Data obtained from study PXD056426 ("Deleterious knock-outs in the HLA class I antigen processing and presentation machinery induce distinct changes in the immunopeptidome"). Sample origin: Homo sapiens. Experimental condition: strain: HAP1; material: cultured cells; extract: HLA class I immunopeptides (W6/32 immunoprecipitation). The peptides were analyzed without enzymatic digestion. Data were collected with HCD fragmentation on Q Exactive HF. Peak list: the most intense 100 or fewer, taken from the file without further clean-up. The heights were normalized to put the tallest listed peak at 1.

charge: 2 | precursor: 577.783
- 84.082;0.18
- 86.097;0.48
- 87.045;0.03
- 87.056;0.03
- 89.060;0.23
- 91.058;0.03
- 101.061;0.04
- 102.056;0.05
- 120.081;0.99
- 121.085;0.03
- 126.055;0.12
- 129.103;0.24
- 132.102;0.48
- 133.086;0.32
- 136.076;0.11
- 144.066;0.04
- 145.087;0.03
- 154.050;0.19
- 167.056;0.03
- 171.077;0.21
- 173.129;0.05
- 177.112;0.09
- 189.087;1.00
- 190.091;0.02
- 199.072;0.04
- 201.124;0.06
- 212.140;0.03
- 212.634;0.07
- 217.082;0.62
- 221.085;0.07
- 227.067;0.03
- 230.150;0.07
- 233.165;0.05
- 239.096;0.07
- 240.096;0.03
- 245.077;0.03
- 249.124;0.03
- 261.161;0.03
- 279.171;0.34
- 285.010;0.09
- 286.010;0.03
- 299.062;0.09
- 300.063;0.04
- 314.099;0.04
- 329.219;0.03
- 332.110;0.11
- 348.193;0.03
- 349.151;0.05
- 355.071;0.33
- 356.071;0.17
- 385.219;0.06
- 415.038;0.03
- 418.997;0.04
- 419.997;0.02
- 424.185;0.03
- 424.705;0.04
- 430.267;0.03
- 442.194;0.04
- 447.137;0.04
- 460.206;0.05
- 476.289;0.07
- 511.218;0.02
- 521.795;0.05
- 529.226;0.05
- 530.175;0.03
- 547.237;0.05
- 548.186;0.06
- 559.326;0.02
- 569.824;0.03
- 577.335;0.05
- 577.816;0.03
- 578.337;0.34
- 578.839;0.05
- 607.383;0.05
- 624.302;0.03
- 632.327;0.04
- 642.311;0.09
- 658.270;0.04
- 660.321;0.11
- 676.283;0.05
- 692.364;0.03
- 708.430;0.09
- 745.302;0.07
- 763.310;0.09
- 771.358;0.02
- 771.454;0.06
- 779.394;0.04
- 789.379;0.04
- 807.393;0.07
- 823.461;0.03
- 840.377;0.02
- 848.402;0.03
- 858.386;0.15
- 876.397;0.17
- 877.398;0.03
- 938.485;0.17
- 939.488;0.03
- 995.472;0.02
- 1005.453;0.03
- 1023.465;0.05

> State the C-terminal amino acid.
Leucine or isoleucine, L/I.

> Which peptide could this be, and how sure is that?
- SEDDTKSLFL | very strong

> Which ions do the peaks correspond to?
189.087: a2; 120.081: immonium F; 217.082: b2; 132.102: y1; 86.097: immonium L/I; 279.171: y2; 84.082: immonium K-17; 938.485: y8; 876.397: b8; 858.386: b8-18; 332.110: b3; 763.310: b7; 708.430: y6; 476.289: int. KSLF; 745.302: b7-18; 230.150: int. TK; 548.186: b5; 201.124: int. SL; 607.383: y5; 1023.465: b9; 173.129: int. SL-28; 676.283: b6; 102.056: immonium E; 460.206: int. DDTK; 199.072: b2-18; 447.137: b4; 314.099: b3-18; 658.270: b6-18; 212.140: int. TK-18; 848.402: a8; 245.077: int. ED; 348.193: int. SLF; 1005.453: b9-18; 261.161: y2-18; 121.085: immonium F M+1; 530.175: b5-18; 939.488: y8 M+1; 877.398: b8 M+1; 823.461: y7; 329.219: int. KSL; 227.067: int. ED-18; 430.267: int. TKSL; 190.091: a2 M+1; 995.472: a9

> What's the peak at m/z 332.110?
The peak at m/z 332.110 belongs to b3, i.e. the first 3 residues (SED), charge 1+.

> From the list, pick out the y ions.
y1, y2, y5, y6, y7 and y8.